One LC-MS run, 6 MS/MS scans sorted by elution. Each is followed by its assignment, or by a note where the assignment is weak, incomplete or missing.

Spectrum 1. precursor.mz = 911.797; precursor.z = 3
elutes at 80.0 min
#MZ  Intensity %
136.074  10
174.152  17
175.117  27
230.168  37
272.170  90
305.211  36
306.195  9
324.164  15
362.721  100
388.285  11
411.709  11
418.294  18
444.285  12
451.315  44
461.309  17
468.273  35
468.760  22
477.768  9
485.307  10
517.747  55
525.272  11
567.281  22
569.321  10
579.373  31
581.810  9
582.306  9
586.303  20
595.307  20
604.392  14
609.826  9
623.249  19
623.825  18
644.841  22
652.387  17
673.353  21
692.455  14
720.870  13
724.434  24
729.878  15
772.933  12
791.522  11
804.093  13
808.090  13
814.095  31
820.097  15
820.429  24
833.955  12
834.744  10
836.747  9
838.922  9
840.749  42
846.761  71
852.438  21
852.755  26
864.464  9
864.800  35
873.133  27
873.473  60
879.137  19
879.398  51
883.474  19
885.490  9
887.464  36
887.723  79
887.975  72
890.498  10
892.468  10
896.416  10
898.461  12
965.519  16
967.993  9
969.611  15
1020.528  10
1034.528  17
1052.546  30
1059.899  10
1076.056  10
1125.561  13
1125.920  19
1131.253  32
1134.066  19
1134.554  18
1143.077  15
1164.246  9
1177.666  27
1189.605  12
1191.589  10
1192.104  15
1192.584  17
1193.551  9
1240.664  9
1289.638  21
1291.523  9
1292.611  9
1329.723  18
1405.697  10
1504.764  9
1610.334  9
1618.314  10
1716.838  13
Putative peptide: (+304.21)-YPTEGISHVTS(+79.97)PSSDVIQK(+304.21)
Estimated probability: 85%
Other possibilities: (+304.21)-YPTEGISHVT(+79.97)SPSSDVIQK(+304.21), 10%
Positional isomers that this scan does not fully resolve.
Molecular formula: C105[13C]14H192N25[15N]4O41P
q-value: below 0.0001
Neutral mass: 2732.369 Da
Fragment ions (best match):
- y1, 451.315
- intact tag, 305.211
- b1, 468.273
- y2, 579.373
- b7, 1052.546
- y8, 1177.666
- b9²⁺, 644.841
- b5, 852.438
- b8-H2O²⁺, 586.303
- b8²⁺, 595.307
- precursor-H3PO4³⁺, 879.137
- b6, 965.519
- b11-H3PO4²⁺, 729.878
- y3, 692.455
- b8, 1189.605
- y4, 791.522
- immonium Y, 136.074

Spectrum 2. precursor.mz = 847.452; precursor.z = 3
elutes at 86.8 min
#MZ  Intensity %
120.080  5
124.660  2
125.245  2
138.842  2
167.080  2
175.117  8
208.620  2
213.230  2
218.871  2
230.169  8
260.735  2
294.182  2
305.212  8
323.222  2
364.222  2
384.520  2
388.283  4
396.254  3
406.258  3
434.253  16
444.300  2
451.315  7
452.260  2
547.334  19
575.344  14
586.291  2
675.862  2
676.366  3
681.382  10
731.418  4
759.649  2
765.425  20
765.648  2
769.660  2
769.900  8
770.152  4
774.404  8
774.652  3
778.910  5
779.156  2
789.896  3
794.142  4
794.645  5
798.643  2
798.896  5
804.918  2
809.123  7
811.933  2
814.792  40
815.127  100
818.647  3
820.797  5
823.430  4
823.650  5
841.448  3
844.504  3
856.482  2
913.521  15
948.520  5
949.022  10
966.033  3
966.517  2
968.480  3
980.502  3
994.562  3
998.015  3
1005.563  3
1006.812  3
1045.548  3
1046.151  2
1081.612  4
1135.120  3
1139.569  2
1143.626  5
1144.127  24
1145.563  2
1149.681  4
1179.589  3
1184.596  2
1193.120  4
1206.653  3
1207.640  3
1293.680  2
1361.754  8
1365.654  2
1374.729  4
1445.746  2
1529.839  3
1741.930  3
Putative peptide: (+304.21)-ELPSLS(+79.97)PAPDTGLSPSK(+304.21)R
Estimated probability: 99%
Other possibilities: none
Molecular formula: C96[13C]14H185N24[15N]4O37P
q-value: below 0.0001
Neutral mass: 2539.334 Da
Fragment ions:
- precursor-H3PO4³⁺+i, 815.127
- precursor-H3PO4³⁺, 814.792
- y12²⁺, 765.425
- b2, 547.334
- b1, 434.253
- b6-H3PO4, 913.521
- y8²⁺, 575.344
- y10²⁺, 681.382
- y16-H3PO4²⁺+i, 949.022
- y10, 1361.754
- intact tag, 305.212
- y1, 175.117
- y16-H3PO4²⁺, 948.520
- b8-H3PO4, 1081.612
- b4, 731.418
- y8, 1149.681
- y12, 1529.839
- b8, 1179.589
- a1, 406.258
- b5, 844.504
- y4²⁺, 396.254
- precursor-H2O³⁺, 841.448
- b10-H3PO4, 1293.680
- y14-H3PO4²⁺, 856.482

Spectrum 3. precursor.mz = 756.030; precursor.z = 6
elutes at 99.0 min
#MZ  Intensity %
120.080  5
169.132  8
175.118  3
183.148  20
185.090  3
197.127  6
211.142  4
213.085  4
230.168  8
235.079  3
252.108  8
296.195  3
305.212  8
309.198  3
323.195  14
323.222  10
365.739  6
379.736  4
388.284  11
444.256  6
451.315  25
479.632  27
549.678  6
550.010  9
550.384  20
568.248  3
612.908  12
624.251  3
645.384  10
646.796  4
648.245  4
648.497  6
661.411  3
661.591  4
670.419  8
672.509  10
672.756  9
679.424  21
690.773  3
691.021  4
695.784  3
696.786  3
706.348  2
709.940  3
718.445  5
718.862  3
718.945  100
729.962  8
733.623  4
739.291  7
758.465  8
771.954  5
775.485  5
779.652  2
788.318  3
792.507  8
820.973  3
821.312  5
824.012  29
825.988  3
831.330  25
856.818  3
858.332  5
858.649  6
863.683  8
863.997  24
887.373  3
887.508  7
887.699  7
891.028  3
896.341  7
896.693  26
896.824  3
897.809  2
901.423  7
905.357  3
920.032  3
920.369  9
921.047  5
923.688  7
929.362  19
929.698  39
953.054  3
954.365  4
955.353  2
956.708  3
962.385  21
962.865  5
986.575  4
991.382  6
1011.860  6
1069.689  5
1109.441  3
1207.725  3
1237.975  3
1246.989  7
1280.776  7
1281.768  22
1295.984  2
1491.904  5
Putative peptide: (+304.21)-NHETDGGS(+79.97)AHGDDDDDGPHFEPVVPLPDK(+304.21)IEVK(+304.21)
Estimated probability: 98%
Other possibilities: none
Molecular formula: C175[13C]21H300N45[15N]6O69P
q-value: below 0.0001
Neutral mass: 4530.136 Da
Fragment ions:
- y7²⁺, 718.945
- b23³⁺+i, 929.698
- y9²⁺, 824.012
- y7³⁺, 479.632
- y1, 451.315
- b21³⁺, 863.997
- y3, 679.424
- b24³⁺, 962.385
- y2, 550.384
- int. PL-CO, 183.148
- b23³⁺, 929.362
- y5²⁺, 612.908
- int. PDK(+304.21), 645.384
- y9³⁺+i, 550.010
- intact tag, 305.212
- int. LPDK(+304.21), 758.465
- y4, 792.507
- y6²⁺, 670.419
- int. PV-CO, 169.132
- b22³⁺, 896.341
- int. PDK(+304.21)IE, 887.508
- b5, 901.423
- int. PV, 197.127
- y9³⁺, 549.678
- b16²⁺, 1011.860
- b17-H3PO4²⁺, 991.382
- immonium F, 120.080
- b16-H3PO4²⁺, 962.865
- y8²⁺, 775.485
- b19³⁺, 771.954
- b20³⁺+i, 821.312
- int. PL, 211.142
- int. PD, 213.085
- int. PDK(+304.21)IEV, 986.575
- b10-H3PO4²⁺, 646.796
- b15-H3PO4²⁺, 905.357
- y7-H2O²⁺, 709.940
- y3-H2O, 661.411
- int. PVV, 296.195
- int. PD-CO, 185.090
- b14²⁺, 896.824
- b10²⁺, 695.784
- b20³⁺, 820.973

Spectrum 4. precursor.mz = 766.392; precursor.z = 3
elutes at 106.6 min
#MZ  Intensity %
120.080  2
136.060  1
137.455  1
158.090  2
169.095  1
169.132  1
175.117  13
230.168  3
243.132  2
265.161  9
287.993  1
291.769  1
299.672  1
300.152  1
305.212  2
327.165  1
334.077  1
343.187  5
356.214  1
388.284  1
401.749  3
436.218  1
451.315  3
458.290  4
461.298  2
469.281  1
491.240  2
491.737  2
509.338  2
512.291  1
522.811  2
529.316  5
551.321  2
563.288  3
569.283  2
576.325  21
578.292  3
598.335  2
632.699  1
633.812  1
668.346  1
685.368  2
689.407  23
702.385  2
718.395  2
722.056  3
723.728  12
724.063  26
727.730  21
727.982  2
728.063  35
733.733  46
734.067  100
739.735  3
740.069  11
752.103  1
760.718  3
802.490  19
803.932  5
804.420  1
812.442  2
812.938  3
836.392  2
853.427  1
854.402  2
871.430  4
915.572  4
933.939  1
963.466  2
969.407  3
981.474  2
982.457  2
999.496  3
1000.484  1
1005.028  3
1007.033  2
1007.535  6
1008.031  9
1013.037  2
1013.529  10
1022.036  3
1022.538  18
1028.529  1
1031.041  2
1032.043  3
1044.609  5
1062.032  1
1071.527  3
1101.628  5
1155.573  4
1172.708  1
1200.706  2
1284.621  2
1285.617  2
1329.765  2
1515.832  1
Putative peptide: (+304.21)-GVDLLLEGVQGESS(+79.97)PTRR
Estimated probability: 98%
Other possibilities: none
Molecular formula: C88[13C]7H163N26[15N]2O35P
Neutral mass: 2296.154 Da
Fragment ions:
- precursor-H3PO4³⁺+i, 734.067
- precursor-H3PO4³⁺, 733.733
- b4, 689.407
- b3, 576.325
- b5, 802.490
- y1, 175.117
- y4²⁺, 265.161
- b7, 1044.609
- b8, 1101.628
- y4, 529.316
- y6-H3PO4²⁺, 343.187
- b6, 915.572
- y8-H3PO4, 871.430
- y11-H3PO4, 1155.573
- y8, 969.407
- y11-H3PO4²⁺, 578.292
- precursor-NH3³⁺, 760.718
- y15-H3PO4²⁺+i, 812.938
- y9-H3PO4, 999.496
- y15-H3PO4²⁺, 812.442
- y12-H3PO4+i, 1285.617
- b2, 461.298
- b9, 1200.706
- intact tag, 305.212
- y6-H3PO4, 685.368
- b17-H3PO4²⁺, 1013.037
- y12-H3PO4, 1284.621
- y5-H3PO4, 598.335
- y1-NH3, 158.090
- int. LEG, 300.152
- a9, 1172.708
- y8-H3PO4²⁺, 436.218
- b17²⁺, 1062.032
- y4-NH3, 512.291
- int. LLE, 356.214
- y5-H3PO4²⁺, 299.672

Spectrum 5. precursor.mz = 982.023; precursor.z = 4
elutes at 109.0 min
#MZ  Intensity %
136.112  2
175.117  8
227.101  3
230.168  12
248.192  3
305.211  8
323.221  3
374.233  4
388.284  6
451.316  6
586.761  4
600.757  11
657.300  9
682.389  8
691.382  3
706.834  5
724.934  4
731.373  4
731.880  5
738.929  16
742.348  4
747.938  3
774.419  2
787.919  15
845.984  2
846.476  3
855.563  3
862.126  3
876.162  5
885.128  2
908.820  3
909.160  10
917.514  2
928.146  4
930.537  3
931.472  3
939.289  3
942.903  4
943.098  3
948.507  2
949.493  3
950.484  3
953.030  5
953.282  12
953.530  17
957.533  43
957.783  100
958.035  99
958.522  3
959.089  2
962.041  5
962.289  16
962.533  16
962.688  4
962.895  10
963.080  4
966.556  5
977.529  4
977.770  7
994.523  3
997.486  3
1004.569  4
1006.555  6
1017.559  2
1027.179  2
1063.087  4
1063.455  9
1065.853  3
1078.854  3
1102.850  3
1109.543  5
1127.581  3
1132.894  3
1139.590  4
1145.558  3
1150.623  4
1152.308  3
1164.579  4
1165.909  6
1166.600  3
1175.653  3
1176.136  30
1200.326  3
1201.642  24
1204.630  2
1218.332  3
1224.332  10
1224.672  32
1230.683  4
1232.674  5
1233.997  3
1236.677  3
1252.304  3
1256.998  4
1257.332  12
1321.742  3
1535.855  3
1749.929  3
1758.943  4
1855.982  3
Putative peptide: (+304.21)-S(+79.97)TENVNK(+304.21)LPELSSFGK(+304.21)PSSSVQGTGLIR
Estimated probability: 80%
Other possibilities: (+304.21)-ST(+79.97)ENVNK(+304.21)LPELSSFGK(+304.21)PSSSVQGTGLIR, 5%
Positional isomers that this scan does not fully resolve.
Neutral mass: 3924.063 Da
Fragment ions (best match):
- precursor-H3PO4⁴⁺+i, 957.783
- precursor-H3PO4⁴⁺+2i, 958.035
- precursor-H3PO4⁴⁺, 957.533
- y20²⁺, 1176.136
- y12, 1201.642
- b8-H3PO4²⁺, 738.929
- b8²⁺, 787.919
- b16³⁺+i, 909.160
- b7-H3PO4²⁺, 682.389
- intact tag, 305.211
- y1, 175.117
- precursor-NH3⁴⁺, 977.770
- y17²⁺, 1006.555
- y21²⁺, 1232.674
- b7²⁺+i, 731.880
- b14-NH3²⁺, 1109.543
- precursor-H2O⁴⁺, 977.529
- b7²⁺, 731.373
- y18²⁺, 1063.087
- b16³⁺, 908.820
- b6-H3PO4, 931.472
- y9, 930.537
- b11-H2O²⁺, 948.507
- y10, 1017.559
- y14²⁺, 845.984

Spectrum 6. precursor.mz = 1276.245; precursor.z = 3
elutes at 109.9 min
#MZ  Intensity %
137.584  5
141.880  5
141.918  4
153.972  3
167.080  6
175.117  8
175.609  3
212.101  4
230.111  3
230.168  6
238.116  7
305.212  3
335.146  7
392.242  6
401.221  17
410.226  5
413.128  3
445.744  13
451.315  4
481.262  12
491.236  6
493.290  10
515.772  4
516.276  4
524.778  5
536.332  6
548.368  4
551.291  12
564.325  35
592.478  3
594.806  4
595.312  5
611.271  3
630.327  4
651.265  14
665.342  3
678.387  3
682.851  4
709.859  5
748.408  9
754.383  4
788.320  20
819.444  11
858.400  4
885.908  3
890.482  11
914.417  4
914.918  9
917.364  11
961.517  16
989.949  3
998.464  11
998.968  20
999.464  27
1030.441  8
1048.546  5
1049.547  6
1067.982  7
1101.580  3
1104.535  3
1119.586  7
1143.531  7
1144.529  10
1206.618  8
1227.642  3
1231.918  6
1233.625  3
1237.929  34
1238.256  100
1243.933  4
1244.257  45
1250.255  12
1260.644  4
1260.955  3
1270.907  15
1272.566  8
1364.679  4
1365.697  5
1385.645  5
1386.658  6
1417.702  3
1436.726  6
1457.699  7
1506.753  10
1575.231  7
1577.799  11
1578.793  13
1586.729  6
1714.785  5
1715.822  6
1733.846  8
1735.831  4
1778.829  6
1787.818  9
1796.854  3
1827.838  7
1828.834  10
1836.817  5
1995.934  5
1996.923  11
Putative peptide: (+304.21)-STAPSAAASASASAAASS(+79.97)PAGGGAEALELLEHC(+57.02)GVC(+57.02)R
Estimated probability: 90%
Other possibilities: (+304.21)-STAPSAAASASASAAAS(+79.97)SPAGGGAEALELLEHC(+57.02)GVC(+57.02)R, 10%
Positional isomers that this scan does not fully resolve.
Molecular formula: C147[13C]7H254N45[15N]2O60PS2
Neutral mass: 3825.713 Da
Fragment ions (best match):
- b3, 564.325
- y19²⁺+2i, 999.464
- y6, 788.320
- y19²⁺+i, 998.968
- b8, 961.517
- y5, 651.265
- b16+i, 1578.793
- y19+i, 1996.923
- y19²⁺, 998.464
- b6, 819.444
- b7, 890.482
- b16, 1577.799
- y7, 917.364
- b2, 493.290
- y17+i, 1828.834
- b15, 1506.753
- y9+i, 1144.529
- b5, 748.408
- b18-H3PO4, 1733.846
- y1, 175.117
- y10, 1272.566
- y8, 1030.441
- b11, 1206.618
- y17, 1827.838
- y2, 335.146
- b10, 1119.586
- y9, 1143.531
- y4, 491.236
- b1, 392.242
- y11+i, 1386.658
- b9+i, 1049.547
- a3, 536.332
- y11, 1385.645
- b9, 1048.546
- y19, 1995.934
- b13, 1364.679
- int. SAA-H2O, 212.101
- y17²⁺, 914.417
- b10-H2O, 1101.580
- intact tag, 305.212
- b14-H2O, 1417.702
- y19-NH3²⁺, 989.949
- y16²⁺, 885.908
- int. SAA, 230.111

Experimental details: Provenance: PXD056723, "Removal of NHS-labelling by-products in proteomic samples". The study covers Homo sapiens and Bos taurus. Conditions of this sample: strain: Expi293; material: cell line tryptic peptides; treatment: pooled quench conditions; extract: phosphopeptide enriched (Zr IMAC); pooled channels: Tris, hydroxylamine, methylamine quench. The protein sample was treated with trypsin for digestion. MS instrument: Orbitrap Ascend | fragmentation: HCD.